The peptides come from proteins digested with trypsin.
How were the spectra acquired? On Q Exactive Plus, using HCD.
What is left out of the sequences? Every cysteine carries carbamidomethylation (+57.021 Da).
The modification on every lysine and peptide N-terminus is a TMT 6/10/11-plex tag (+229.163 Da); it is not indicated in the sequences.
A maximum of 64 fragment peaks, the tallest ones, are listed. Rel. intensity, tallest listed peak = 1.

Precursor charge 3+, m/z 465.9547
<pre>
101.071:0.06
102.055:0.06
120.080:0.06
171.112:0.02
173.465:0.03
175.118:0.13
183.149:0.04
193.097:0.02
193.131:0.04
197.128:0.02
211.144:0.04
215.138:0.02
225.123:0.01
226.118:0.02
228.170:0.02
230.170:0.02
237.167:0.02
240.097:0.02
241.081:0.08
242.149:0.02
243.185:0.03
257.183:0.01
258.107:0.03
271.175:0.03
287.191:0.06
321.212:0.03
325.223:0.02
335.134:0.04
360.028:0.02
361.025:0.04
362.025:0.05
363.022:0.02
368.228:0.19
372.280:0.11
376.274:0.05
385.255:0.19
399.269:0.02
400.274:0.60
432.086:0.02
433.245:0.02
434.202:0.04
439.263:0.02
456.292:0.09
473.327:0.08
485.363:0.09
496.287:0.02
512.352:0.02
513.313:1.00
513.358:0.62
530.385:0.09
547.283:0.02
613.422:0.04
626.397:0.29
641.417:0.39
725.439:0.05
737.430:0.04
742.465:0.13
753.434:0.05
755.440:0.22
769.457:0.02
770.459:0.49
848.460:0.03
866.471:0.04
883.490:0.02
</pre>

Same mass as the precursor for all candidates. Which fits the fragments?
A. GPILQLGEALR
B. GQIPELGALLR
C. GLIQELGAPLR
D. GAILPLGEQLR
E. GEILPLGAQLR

GLIQELGAPLR, choice C.

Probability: 99%
Explained peaks:
175.118 → y1
385.255 → y3
193.131 → y3++
456.292 → y4
513.313 → y5
626.397 → y6
755.440 → y7
883.490 → y8
287.191 → b1
400.274 → b2
513.358 → b3
641.417 → b4
770.459 → b5
271.175 → y2-NH3
368.228 → y3-NH3
439.263 → y4-NH3
496.287 → y5-NH3
737.430 → y7-H2O
866.471 → y8-NH3
433.245 → y8-H2O++
753.434 → b5-NH3
372.280 → a2
485.363 → a3
613.422 → a4
742.465 → a5
171.112 → internal-LG
183.149 → internal-PL-CO
211.144 → internal-PL
226.118 → internal-GAP
240.097 → internal-QE-H2O
242.149 → internal-IQ
258.107 → internal-QE
101.071 → immonium Q
102.055 → immonium E
230.170 → intact tag